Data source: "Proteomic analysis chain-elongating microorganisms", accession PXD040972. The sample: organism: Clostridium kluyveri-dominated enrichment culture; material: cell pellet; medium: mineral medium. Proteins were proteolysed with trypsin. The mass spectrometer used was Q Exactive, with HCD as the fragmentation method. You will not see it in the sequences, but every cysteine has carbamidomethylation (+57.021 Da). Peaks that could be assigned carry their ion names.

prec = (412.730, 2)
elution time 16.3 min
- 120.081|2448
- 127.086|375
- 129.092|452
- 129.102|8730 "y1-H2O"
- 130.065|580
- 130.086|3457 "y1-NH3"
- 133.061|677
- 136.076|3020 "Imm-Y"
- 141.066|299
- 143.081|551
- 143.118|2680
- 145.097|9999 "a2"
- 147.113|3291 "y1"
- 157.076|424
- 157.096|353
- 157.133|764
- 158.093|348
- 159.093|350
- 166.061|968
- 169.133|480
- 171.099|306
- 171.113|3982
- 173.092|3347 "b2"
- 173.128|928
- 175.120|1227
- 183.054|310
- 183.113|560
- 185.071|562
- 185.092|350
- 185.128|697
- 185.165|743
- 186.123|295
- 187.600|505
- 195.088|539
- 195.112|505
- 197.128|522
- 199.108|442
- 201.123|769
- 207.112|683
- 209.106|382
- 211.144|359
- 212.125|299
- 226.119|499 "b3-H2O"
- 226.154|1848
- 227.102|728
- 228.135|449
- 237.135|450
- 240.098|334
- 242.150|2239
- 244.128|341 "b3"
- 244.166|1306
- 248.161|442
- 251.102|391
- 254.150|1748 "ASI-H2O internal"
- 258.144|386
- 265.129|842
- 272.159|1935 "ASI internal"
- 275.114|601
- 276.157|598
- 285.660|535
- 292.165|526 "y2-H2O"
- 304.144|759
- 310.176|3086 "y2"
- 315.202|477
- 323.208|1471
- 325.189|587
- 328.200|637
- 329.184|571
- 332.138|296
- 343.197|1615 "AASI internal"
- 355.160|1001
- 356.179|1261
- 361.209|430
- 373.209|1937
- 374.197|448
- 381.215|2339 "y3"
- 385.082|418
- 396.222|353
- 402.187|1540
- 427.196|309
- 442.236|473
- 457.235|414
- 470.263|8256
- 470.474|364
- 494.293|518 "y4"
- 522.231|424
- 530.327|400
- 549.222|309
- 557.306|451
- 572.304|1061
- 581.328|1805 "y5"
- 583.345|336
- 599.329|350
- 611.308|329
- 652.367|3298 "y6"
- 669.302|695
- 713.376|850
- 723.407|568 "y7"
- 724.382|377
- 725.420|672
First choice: TAASIAYK
Estimated confidence: 99%
Close rivals: -
Modifications: none | Monoisotopic mass: 823.4440 Da | Precursor neutral mass: 823.445 Da | Order not shown by the fragments: none